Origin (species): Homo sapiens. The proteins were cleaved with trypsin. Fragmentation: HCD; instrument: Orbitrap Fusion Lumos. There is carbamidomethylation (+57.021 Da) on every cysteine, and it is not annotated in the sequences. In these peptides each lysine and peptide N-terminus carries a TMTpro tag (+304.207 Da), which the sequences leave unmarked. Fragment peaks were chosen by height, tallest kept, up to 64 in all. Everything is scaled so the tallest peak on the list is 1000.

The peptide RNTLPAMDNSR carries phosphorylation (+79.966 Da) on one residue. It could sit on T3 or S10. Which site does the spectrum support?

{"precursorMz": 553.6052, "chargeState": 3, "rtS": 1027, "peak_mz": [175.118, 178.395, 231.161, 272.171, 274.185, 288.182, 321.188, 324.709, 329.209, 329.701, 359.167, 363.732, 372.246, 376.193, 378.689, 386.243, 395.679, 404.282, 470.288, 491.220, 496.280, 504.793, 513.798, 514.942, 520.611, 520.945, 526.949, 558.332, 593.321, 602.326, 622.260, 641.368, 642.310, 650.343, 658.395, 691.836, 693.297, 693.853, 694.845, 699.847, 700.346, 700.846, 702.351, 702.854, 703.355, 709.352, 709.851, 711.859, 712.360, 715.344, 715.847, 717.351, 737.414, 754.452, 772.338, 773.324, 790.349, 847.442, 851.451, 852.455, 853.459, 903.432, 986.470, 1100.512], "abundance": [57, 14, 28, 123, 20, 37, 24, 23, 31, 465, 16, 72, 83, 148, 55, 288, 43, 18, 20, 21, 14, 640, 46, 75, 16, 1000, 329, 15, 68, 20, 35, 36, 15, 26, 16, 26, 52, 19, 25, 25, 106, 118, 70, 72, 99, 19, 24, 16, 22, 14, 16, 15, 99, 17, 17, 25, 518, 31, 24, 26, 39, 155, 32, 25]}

Take y3 at 376.193, y7 at 790.349 and y8 at 903.432: this evidence fits T3 and not S10. It sits on T3: RNT(+79.97)LPAMDNSR.

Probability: 99%
Fragment annotation: 175.12 y1, 376.19 y3, 491.22 y4, 622.26 y5, 693.30 y6, 790.35 y7, 395.68 y7^2, 903.43 y8, 231.16 b1^2, 288.18 b2^2, 378.69 b3^2, 642.31 b8^2, 359.17 y3-NH3, 772.34 y7-H2O, 773.32 y7-NH3, 986.47 y9-H3PO4, 1100.51 y10-H3PO4, 558.33 b2-NH3, 658.40 b3-H3PO4, 329.70 b3-H3PO4^2, 851.45 b4-H2O, 386.24 b4-H3PO4^2, 470.29 b6-H3PO4^2, 593.32 b8-H3PO4^2, 650.34 b9-H3PO4^2, 693.85 b10-H3PO4^2, 520.95 precursor-H3PO4^3